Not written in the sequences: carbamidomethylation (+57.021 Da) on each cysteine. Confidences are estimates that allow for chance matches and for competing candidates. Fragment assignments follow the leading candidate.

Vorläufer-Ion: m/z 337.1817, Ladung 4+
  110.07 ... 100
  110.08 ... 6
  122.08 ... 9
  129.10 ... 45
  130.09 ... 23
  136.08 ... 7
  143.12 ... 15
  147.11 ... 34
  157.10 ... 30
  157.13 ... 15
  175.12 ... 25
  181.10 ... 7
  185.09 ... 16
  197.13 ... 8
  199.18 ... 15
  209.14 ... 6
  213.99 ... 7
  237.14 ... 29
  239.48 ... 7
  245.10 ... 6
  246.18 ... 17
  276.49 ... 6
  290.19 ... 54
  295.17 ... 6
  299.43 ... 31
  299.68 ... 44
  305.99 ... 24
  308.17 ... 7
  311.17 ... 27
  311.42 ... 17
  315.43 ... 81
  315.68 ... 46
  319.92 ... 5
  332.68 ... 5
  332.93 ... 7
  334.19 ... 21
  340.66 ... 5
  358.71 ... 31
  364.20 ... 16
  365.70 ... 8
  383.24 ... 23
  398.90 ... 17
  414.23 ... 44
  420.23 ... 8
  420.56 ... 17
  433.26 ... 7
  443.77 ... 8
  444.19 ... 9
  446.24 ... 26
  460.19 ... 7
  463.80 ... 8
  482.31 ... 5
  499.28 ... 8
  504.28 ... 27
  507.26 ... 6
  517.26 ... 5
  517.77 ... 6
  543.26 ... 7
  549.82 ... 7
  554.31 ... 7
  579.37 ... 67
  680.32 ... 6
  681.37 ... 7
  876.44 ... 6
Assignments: y1+ 147.11, y2+ 246.18, y3+ 383.24, y4+ 482.31, y5+ 579.37, y5++ 290.19, y6++ 358.71, y6+++ 239.48, y8++ 443.77, y11+++ 420.23, y11++++ 315.43, b2+ 185.09, b4+ 460.19, y1-H2O+ 129.10, y1-NH3+ 130.09, y9-NH3++ 499.28, a2+ 157.10, precursor-H2O++++ 332.68, precursor-NH3++++ 332.93, AVH internal 308.17, VHP internal 334.19, VHPV internal 433.26, PM(ox)QA internal 444.19, PM(ox)QAV internal 543.26, PM(ox)QAVH internal 680.32, immonium H 110.07, y11++++ 13C 315.68
Candidate sequences: {"SPM(ox)QAVHPVHVK": "secure"}
Chemical formula: C59H96N18O16S | Cleavages seen: 9 of 11 | Taxon: Homo sapiens

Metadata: Taxonomy: Homo sapiens. Enzymatic digestion was performed using trypsin. For these spectra the fragmentation method was HCD.